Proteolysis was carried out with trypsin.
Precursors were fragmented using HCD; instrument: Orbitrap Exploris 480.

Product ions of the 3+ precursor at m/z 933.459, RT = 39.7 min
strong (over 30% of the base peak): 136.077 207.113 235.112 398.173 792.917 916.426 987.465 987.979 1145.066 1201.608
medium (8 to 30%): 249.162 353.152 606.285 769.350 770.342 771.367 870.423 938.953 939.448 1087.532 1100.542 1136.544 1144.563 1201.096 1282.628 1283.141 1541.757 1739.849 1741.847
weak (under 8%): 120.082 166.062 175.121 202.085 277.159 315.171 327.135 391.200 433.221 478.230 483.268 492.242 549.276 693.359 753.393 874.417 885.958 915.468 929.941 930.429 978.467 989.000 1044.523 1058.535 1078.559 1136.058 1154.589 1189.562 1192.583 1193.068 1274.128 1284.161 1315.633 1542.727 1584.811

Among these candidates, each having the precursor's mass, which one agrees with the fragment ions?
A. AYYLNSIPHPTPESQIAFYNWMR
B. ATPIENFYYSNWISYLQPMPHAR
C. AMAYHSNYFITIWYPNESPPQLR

Candidate A. Number of matched b and y ions: 18 for A, 1 for B and 2 for C.

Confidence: almost certain
Labelled peaks:
120.082,immonium F
136.077,immonium Y
175.121,y1
202.085,internal NS
207.113,a2
235.112,b2
315.171,internal LNS
327.135,internal YY
391.200,internal YLN
398.173,b3
433.221,internal PHPT
478.230,internal YLNS
492.242,y3
606.285,y4
769.350,y5
771.367,y12^2+
870.423,y14^2+
916.426,y6
929.941,y15-H2O^2+
930.429,y15-NH3^2+
938.953,y15^2+
939.448,y15^2+ M+1
978.467,y16-H2O^2+
987.465,y7
1087.532,y18^2+
1100.542,y8
1136.058,y19-NH3^2+
1144.563,y19^2+
1145.066,b20-H2O^2+
1192.583,y20-NH3^2+
1201.096,y20^2+
1201.608,y20^2+ M+1
1274.128,y21-NH3^2+
1282.628,y21^2+
1283.141,y21^2+ M+1
1315.633,y10
1541.757,y12
1739.849,y14